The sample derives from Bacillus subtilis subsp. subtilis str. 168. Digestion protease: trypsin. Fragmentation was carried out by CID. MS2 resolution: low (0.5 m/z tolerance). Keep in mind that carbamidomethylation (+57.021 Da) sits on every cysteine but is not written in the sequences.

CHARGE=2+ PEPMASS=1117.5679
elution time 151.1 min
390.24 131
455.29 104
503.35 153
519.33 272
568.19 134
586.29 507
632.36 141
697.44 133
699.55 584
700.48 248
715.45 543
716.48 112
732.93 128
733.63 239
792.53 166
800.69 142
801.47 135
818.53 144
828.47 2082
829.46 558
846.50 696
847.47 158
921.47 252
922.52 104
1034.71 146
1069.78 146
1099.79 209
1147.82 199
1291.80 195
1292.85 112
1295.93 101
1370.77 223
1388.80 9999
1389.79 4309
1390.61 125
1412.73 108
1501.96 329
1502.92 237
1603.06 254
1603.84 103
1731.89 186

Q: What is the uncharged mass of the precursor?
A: That works out to 2233.121 Da: (m/z − 1.00728) × 2.

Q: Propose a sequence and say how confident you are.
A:
1. LFELETIPGSLIECIAEGDK | very strong

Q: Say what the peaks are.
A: 519.33 -> y5; 715.45 -> b6-H2O; 716.48 -> b6-H2O+i; 733.63 -> b6; 792.53 -> y7; 828.47 -> b7-H2O; 829.46 -> b7-H2O+i; 846.50 -> b7; 847.47 -> b7+i; 921.47 -> y8; 922.52 -> y8+i; 1370.77 -> y13-H2O; 1388.80 -> y13; 1389.79 -> y13+i; 1501.96 -> y14; 1502.92 -> y14+i

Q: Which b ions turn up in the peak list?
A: b6 and b7.